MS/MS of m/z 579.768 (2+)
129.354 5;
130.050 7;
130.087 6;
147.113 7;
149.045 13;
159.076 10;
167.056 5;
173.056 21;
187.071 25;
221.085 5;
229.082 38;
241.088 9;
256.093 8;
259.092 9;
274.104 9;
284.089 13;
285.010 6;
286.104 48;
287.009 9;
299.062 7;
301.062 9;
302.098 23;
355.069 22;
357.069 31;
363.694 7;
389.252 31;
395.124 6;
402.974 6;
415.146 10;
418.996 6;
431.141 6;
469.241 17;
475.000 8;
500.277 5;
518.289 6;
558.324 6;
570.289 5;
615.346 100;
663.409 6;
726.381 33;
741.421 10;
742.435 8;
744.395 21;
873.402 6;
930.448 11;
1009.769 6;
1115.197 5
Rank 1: (+42.01)-ADGEEPEK(+114.04)K 0.98
Chemical formula: C47H75N13O21
Monoisotopic mass: 1157.5200 Da
Explained intensity: 67%
Backbone bonds with an ion: 7 of 8
From protein: NEDD8-activating enzyme E1 catalytic subunit (UBA3, Q8TBC4)
Neutral mass: 1157.521 Da
Fragment ions: 615.346 = y_4; 286.104 = b_3; 229.082 = b_2; 726.381 = y_5-H2O; 389.252 = y_2; 187.071 = internal GE; 302.098 = internal DGE; 173.056 = internal DG; 744.395 = y_5; 469.241 = internal PEK(+114.04); 284.089 = internal DGE-H2O; 930.448 = y_7; 415.146 = b_4; 159.076 = internal GE-CO; 259.092 = internal EE; 147.113 = y_1; 363.694 = y_5-H2O^2; 431.141 = internal DGEE; 130.087 = y_1-NH3; 518.289 = y_3; 500.277 = y_3-H2O

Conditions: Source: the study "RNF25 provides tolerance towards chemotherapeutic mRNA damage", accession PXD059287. The sample analysed here came from Homo sapiens. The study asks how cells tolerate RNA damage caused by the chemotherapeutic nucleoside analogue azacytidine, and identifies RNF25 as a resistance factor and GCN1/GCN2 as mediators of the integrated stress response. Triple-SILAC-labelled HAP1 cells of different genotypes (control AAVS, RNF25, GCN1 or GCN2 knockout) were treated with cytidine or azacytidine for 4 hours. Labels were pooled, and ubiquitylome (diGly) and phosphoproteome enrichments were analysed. Recorded for this sample: strain: HAP1; material: cells; dose: 5 µM; time: 4 hours; extract: diGly (ubiquitin remnant) peptide enrichment. Proteolysis: trypsin. Instrument: Q Exactive Plus (fragmentation by HCD).